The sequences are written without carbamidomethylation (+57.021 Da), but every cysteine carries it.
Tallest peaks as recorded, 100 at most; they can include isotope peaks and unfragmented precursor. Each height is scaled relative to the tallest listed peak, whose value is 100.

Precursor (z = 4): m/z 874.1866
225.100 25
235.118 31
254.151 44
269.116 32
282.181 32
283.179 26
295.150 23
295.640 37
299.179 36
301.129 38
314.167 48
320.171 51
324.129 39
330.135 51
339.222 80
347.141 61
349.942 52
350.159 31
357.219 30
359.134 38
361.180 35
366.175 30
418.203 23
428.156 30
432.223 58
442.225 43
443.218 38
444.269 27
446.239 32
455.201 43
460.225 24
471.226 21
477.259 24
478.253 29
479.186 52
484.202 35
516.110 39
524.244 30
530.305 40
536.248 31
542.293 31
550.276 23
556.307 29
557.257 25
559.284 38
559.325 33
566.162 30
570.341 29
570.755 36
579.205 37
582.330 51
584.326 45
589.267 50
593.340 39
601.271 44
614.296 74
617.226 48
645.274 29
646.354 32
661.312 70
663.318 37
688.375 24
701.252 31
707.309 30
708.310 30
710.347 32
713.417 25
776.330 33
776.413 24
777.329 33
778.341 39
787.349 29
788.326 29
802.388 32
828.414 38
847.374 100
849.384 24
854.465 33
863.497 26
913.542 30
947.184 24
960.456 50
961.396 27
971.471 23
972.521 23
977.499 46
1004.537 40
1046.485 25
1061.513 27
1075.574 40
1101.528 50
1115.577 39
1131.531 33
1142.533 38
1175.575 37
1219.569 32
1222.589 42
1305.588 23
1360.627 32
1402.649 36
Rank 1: MNTINIAKNDFSDIELAAIPFNTLADHYGER
Match probability: 90%
Other contenders: n/a
Modifications: none | Explained intensity: 17% | Cleavages seen: 12 of 30 | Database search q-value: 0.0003 | Order taken from the database: M1-T3, N5-D10, F11-A17, A18-I19, P20-N22, G29-R31
Ion assignments: {"347.141": "b3", "361.180": "y3", "460.225": "b4", "524.244": "y4", "661.312": "y5", "710.347": "y12(2+)", "776.330": "y6", "777.329": "y6 13C", "802.388": "y14(2+)", "847.374": "y7", "960.456": "y8", "1061.513": "y9", "1115.577": "b10", "1305.588": "y11-NH3", "1402.649": "y12-NH3"}

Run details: enzyme=trypsin.